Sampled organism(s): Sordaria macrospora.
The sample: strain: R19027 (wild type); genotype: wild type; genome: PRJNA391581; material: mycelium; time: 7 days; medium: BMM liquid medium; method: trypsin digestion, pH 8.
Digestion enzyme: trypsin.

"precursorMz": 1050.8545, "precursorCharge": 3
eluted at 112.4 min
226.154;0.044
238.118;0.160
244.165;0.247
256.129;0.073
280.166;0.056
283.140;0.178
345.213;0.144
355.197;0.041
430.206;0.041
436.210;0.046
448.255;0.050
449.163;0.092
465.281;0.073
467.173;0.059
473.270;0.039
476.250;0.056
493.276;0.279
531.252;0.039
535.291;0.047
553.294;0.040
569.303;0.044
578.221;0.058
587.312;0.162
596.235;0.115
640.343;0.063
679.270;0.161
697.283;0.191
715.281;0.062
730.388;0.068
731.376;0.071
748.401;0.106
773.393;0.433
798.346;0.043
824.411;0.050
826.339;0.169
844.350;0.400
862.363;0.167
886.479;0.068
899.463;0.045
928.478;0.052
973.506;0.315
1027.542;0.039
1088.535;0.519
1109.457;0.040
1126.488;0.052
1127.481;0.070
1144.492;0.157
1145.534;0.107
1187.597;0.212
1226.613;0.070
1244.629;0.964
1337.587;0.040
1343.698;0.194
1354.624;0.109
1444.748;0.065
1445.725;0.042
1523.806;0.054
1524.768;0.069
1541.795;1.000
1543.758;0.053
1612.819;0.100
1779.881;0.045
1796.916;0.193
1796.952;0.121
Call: N[+0.9840]SYTFTFPNAPLPSAPTVGVDSIWNQTPK
P(correct): 95%
PTMs: deamidation on N1 | Precursor mass error: +2.2 ppm | Intensity explained: 82% | Backbone bonds with an ion: 19 of 28 | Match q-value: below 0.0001 | From protein: Serine hydrolase domain-containing protein (SMACR_03778, A0A8S8ZE55) | Protein positions: 42-70 | Taxon: Sordaria macrospora | Stretches of unproven order: N1-T4, F5-T6, P8-A10, P11-L12, P13-S14, P28-K29
Ion assignments:
y2-18	226.15
internal PSA-18	238.12
y2	244.17
internal PSA	256.13
internal PNA	283.14
y3	345.21
internal PTVG	355.20
internal FPNA	430.21
b4-18	449.16
b4	467.17
y4	473.27
internal PNAPL	493.28
internal PSAPTV	553.29
y5-18	569.30
y5	587.31
b5-18	596.24
b6-18	697.28
b6	715.28
y6	773.39
b7-18	844.35
b7	862.36
y7	886.48
y8	973.51
y9	1088.54
b10-18	1126.49
b10-17	1127.48
b10	1144.49
y10	1187.60
y11-18	1226.61
y11	1244.63
b12-17	1337.59
y12	1343.70
b12	1354.62
y13	1444.75
y14-18	1523.81
y14-17	1524.77
y14	1541.80
y15	1612.82
y17-17	1779.88
y17	1796.92